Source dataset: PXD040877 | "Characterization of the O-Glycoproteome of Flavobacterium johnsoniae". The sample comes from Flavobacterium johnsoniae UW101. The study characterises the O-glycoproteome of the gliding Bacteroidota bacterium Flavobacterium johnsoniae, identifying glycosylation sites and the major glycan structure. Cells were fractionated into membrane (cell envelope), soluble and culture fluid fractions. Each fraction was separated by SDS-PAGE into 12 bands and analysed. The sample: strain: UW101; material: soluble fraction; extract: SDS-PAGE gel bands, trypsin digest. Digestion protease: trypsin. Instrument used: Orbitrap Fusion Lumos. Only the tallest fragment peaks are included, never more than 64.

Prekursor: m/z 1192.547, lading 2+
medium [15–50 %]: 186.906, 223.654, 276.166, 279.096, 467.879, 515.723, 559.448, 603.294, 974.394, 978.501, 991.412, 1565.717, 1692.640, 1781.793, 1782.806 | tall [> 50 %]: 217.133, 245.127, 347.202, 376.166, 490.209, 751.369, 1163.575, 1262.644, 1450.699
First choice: [Delta:H(2)C(2)]-FAMNLTDDGMVGQQVFAGEATR
Est. probability: 0.90
Modified residues: an acetaldehyde adduct on the N-terminus
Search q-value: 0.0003
From protein: 1,4-dihydroxy-2-naphthoyl-CoA synthase (menB, A5FG70)
Location: 226-247
Organism: Flavobacterium johnsoniae
Order not shown by the fragments: F1-A2, T6-D7, G12-Q13, Q14-V15, F16-E19, T21-R22
Fragment matches: 245.127 is b2 | 1163.575 is y11 | 490.209 is b4 | 217.133 is a2 | 751.369 is y7 | 1262.644 is y12 | 376.166 is b3 | 1450.699 is y14 | 347.202 is y3 | 603.294 is b5 | 978.501 is y9 | 1782.806 is y17 13C | 991.412 is b9 | 1781.793 is y17 | 1565.717 is y15 | 276.166 is y2 | 974.394 is b9-NH3